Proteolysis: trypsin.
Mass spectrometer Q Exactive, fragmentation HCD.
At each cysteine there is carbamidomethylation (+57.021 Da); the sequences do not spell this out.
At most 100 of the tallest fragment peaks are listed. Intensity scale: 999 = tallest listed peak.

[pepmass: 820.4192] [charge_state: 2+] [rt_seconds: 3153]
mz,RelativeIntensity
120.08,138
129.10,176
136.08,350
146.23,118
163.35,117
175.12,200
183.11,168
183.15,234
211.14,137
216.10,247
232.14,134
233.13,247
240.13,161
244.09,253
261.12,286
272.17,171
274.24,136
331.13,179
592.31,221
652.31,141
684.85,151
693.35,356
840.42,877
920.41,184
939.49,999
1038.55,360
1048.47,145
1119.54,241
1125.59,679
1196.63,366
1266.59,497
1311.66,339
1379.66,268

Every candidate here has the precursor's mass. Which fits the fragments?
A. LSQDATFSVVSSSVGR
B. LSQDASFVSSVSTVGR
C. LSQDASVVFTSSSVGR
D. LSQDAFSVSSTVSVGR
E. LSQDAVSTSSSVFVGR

C

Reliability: 99%
Ions assigned: 120.08: immonium F | 175.12: y1 | 183.11: b2-H2O | 216.10: int SQ | 232.14: y2 | 244.09: int QD | 331.13: int SQD | 592.31: y6 | 693.35: y7 | 840.42: y8 | 939.49: y9 | 1038.55: y10 | 1125.59: y11 | 1196.63: y12 | 1311.66: y13